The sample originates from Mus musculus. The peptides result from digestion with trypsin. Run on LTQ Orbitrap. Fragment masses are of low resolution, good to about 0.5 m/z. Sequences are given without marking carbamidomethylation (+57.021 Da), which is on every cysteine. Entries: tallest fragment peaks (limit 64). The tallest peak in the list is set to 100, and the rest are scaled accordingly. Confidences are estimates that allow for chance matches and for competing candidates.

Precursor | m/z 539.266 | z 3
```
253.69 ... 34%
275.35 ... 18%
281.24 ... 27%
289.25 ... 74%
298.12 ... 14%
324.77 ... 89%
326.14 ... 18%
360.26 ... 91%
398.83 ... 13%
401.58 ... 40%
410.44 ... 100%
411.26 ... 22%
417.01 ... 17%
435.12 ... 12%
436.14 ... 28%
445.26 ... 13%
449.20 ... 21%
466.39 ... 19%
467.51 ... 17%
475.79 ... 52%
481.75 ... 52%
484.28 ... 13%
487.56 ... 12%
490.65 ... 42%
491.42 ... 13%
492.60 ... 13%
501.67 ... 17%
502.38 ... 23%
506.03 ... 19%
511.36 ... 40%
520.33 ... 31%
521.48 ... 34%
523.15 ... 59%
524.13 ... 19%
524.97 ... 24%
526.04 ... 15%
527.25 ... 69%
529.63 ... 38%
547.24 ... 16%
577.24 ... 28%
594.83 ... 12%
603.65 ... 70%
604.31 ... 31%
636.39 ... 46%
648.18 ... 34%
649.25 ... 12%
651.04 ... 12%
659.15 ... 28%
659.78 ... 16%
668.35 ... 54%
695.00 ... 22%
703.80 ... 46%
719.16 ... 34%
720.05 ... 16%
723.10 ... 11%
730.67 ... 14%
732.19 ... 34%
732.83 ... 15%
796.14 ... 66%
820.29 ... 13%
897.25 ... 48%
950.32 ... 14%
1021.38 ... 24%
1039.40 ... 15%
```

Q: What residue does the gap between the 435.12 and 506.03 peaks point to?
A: Measured gap 70.91 versus residue mass 71.04: a match to alanine (A).

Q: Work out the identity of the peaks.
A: [(281.24, "y3 +AGK(+6.02)"), (523.15, "y5 +LE"), (636.39, "y6 +I"), (796.14, "y7 +C"), (398.83, "y7++"), (897.25, "y8 +T"), (449.20, "y8++"), (1039.40, "y10 +AA"), (520.33, "y10++"), (659.78, "y13++ +HAA"), (298.12, "b2 +HC"), (435.12, "b3 +H"), (506.03, "b4 +A"), (253.69, "b4++"), (577.24, "b5 +A"), (289.25, "b5++"), (648.18, "b6 +A"), (324.77, "b6++"), (719.16, "b7 +A"), (360.26, "b7++"), (820.29, "b8 +T"), (490.65, "b9++ +C"), (603.65, "b11++ +IL"), (668.35, "b12++ +E"), (703.80, "b13++ +A"), (732.19, "b14++ +G"), (417.01, "b3-H2O"), (594.83, "b11-H2O++"), (524.13, "y5 isotope"), (649.25, "b6 isotope"), (720.05, "b7 isotope")]

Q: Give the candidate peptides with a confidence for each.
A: HCHAAAATCILEAGK(+6.02) (0.99)